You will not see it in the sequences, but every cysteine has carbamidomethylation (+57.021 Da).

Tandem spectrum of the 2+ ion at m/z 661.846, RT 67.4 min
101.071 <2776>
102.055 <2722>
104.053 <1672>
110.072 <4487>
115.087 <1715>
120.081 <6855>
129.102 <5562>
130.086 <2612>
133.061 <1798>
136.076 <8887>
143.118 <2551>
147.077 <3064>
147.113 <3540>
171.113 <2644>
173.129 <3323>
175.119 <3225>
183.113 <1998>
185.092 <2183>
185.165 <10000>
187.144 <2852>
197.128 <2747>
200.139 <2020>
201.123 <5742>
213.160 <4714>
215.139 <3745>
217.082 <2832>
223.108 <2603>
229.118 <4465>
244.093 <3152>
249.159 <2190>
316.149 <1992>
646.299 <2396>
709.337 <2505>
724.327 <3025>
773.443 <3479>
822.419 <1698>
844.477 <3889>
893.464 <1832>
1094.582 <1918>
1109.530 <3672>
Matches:
- LDSYALELEAAK, fairly confident
Formula: C59H95N13O21 | Monoisotopic mass: 1321.6765 Da | Matched intensity: 35% | Backbone bonds with an ion: 5 of 11 | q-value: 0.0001 | Organism: Giardia intestinalis
Peaks accounted for: 102.055 (immonium E); 129.102 (y(1)-H2O); 130.086 (y(1)-NH3); 136.076 (immonium Y); 147.113 (y(1)); 200.139 (y(2)-H2O); 201.123 (a(2)); 229.118 (b(2)); 316.149 (b(3)); 773.443 (y(7)); 844.477 (y(8)); 1094.582 (y(10))

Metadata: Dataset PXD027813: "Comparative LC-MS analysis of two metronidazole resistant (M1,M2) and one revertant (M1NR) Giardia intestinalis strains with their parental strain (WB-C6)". In terms of species, the sample is from Giardia lamblia ATCC 50803. Conditions of this sample: material: trophozoite cells; medium: TYI-S-33; strain: WB-C6; genotype: parental, metronidazole sensitive. For digestion, trypsin was used. These are HCD spectra acquired on Q Exactive Plus.